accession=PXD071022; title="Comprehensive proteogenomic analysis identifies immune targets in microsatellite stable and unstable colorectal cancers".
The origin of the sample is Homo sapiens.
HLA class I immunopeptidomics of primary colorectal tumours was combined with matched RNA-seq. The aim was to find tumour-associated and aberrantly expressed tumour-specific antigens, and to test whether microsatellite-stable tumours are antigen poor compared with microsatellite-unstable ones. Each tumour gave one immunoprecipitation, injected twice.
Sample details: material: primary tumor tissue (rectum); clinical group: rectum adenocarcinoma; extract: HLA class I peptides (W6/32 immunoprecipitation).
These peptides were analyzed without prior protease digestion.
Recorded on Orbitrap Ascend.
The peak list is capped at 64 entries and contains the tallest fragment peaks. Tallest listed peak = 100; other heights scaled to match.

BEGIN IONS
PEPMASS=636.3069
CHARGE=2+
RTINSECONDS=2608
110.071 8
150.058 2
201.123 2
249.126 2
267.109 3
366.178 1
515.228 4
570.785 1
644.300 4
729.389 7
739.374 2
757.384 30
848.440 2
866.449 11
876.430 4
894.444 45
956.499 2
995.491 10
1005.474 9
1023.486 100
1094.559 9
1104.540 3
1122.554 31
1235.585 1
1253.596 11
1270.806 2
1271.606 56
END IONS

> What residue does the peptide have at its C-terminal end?
Methionine, i.e. M.

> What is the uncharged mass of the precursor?
Mass (neutral) 1270.599 Da, computed as (m/z − 1.00728) × 2.

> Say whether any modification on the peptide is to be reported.
No modifications to list.

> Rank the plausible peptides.
* EADRTAIHEVM, 0.99

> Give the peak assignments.
1023.486 (b9); 1271.606 (precursor); 894.444 (b8); 1122.554 (b10); 757.384 (b7); 866.449 (a8); 995.491 (a9); 1005.474 (b9-H2O); 1094.559 (a10); 110.071 (immonium H); 729.389 (a7); 515.228 (y4); 876.430 (b8-H2O); 644.300 (b6); 267.109 (internal HE); 1104.540 (b10-H2O); 739.374 (b7-H2O); 150.058 (y1); 249.126 (y2); 956.499 (y8); 366.178 (internal HEV)

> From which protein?
DNA replication licensing factor MCM7 (MCM7, P33993), residues 452 to 462.

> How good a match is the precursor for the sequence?
Calc. m/z 636.3061, error +1.3 ppm.

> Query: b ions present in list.
b6, b7, b8, b9 and b10.

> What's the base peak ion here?
The ion b9 accounts for m/z 1023.486: the first 9 residues (EADRTAIHE), charge 1+.